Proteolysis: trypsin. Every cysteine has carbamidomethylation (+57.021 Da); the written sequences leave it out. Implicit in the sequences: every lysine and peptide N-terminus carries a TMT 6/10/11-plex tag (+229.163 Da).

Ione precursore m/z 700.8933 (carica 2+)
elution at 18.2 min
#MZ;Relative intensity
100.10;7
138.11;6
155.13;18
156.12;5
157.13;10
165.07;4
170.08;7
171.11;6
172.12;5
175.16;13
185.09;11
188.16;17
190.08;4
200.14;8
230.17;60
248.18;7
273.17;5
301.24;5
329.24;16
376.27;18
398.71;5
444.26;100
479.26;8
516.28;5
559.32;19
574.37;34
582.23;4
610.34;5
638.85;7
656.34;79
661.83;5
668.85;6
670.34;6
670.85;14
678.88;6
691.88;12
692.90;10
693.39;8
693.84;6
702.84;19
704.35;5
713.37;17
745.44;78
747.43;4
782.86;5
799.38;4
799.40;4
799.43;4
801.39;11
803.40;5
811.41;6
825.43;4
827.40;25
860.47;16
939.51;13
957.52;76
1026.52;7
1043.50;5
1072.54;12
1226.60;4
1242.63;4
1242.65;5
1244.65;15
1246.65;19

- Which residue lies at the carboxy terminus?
  Lysine, symbol K.

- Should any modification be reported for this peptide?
  No reportable modification.

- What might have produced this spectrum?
  VDPDGNPTK
Probability correct: 0.99

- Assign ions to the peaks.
  * 444.26 = b2+
* 656.34 = b4+
* 745.44 = y5+
* 957.52 = y7+
* 230.17 = tag ion
* 574.37 = y3+
* 827.40 = b6+
* 376.27 = y1+
* 713.37 = b5+
* 860.47 = y6+
* 329.24 = b1+
* 939.51 = y7-H2O+
* 1072.54 = y8+
* 691.88 = precursor-H2O++
* 479.26 = y7++
* 301.24 = a1+

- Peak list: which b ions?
  b1, b2, b4, b5 and b6.

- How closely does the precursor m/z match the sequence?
  Calculation gives m/z 700.8929, hence an error of +0.5 ppm.

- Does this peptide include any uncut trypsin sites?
  There are none.

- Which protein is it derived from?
  Nucleolar protein 10 (HaLaN_16548, A0A699ZUG6, Haematococcus lacustris), residues 68 to 76.